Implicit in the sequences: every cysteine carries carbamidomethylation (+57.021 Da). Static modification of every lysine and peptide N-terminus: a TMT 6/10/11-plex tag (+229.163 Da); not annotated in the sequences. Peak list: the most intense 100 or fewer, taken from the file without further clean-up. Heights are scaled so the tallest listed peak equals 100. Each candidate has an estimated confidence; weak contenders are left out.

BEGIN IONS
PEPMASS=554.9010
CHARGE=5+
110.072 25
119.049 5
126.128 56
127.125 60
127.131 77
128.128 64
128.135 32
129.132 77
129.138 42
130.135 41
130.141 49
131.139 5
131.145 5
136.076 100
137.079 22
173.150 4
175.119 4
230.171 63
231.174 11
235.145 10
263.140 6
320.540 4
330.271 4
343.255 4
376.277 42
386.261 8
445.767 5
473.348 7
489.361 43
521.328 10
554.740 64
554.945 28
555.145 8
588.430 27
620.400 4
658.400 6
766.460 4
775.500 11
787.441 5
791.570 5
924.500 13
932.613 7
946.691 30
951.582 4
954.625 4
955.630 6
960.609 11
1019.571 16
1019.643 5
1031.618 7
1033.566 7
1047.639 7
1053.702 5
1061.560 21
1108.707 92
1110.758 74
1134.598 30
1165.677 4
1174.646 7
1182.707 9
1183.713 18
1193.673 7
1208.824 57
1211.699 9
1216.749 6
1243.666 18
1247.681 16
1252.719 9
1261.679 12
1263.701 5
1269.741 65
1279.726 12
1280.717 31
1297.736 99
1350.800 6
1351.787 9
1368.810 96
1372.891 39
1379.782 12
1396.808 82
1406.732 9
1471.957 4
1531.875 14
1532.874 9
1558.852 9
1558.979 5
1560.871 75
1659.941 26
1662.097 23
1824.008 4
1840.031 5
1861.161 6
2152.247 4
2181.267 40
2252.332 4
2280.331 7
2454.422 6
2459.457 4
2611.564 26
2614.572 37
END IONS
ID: SLLDEHHISYVIDEDVKSGR 99%
Formula: C116[13C]8H198N30[15N]2O39
Precursor mass error: -0.6 ppm
Intensity explained: 39%
Bonds covered: 12 of 19
From protein: Cytospin-A (SPECC1L, Q69YQ0)
Annotation:
  175.12 y1
  775.50 y5
  445.77 y6^2
  1019.57 y7
  1134.60 y8
  1247.68 y9
  658.40 b4
  787.44 b5
  924.50 b6
  1061.56 b7
  1174.65 b8
  1261.68 b9
  1243.67 b9-H2O
  1406.73 b10-H2O
  1033.57 a7
  110.07 Imm-H
  136.08 Imm-Y
  230.17 intact tag
  126.13 tag reporter
  127.13 tag reporter
  127.13 tag reporter
  128.13 tag reporter
  128.14 tag reporter
  129.13 tag reporter
  129.14 tag reporter
  130.14 tag reporter
  130.14 tag reporter
  131.14 tag reporter
  131.15 tag reporter
  137.08 Imm-Y+i
  231.17 intact tag+i

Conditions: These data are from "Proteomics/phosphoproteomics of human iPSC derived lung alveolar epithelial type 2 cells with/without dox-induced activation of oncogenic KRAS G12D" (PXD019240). Sample origin: Homo sapiens. Sample conditions: strain: iPSC line with NKX2-1 GFP and SFTPC tdTomato reporters; material: iPSC-derived alveolar epithelial type 2 cells; genotype: doxycycline-inducible KRAS G12D in AAVS1; extract: whole proteome; tmt mix: doxycycline vs vehicle. Proteolytic enzyme: trypsin. Spectra were acquired on Q Exactive HF-X. The software merged each recognised isotope cluster into one peak at charge 1.